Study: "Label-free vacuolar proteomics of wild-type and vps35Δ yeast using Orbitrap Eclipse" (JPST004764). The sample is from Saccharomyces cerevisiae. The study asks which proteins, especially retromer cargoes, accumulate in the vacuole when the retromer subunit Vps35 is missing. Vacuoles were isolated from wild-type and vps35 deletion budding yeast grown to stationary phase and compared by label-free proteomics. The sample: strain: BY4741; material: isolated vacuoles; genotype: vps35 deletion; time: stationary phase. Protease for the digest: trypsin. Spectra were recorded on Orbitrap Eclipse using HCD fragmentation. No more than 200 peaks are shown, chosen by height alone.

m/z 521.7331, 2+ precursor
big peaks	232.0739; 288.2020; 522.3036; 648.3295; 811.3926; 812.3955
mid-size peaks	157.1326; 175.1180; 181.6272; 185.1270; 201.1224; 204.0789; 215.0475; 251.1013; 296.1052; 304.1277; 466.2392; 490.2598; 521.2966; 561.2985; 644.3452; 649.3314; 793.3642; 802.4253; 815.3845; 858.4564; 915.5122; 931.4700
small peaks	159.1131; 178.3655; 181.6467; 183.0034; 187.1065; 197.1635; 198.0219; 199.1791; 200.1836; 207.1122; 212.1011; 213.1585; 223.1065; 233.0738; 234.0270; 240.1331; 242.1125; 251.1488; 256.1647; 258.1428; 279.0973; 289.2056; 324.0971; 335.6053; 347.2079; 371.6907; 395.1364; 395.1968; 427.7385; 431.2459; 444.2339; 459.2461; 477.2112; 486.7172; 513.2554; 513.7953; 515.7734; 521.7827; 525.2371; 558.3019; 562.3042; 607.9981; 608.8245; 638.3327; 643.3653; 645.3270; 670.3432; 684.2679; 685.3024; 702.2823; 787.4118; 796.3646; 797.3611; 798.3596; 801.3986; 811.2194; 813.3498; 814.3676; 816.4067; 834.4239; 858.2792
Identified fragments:
y1	175.1180
y2	288.2020
y4	490.2598
y5	561.2985
y6	648.3295
y7	811.3926
b2	232.0739
b3	395.1364
y8-H2O(2+)	477.2112
a2	204.0789
YS-CO internal	223.1065
YS internal	251.1013
C[Carbamidomethyl]Y-CO internal	296.1052
C[Carbamidomethyl]Y internal	324.0971
y2 isotope	289.2056
y5 isotope	562.3042
y6 isotope	649.3314
y7 isotope	812.3955
Putative peptide: AC[Carbamidomethyl]YSASDIR
Estimated probability: 99%
Modified residues: carbamidomethylation on C2 | Chemical formula: C42H67N13O16S | Theoretical neutral mass: 1041.4549 Da | Cleavages seen: 6 of 8 | Organism: Saccharomyces cerevisiae | Precursor neutral mass: 1041.452 Da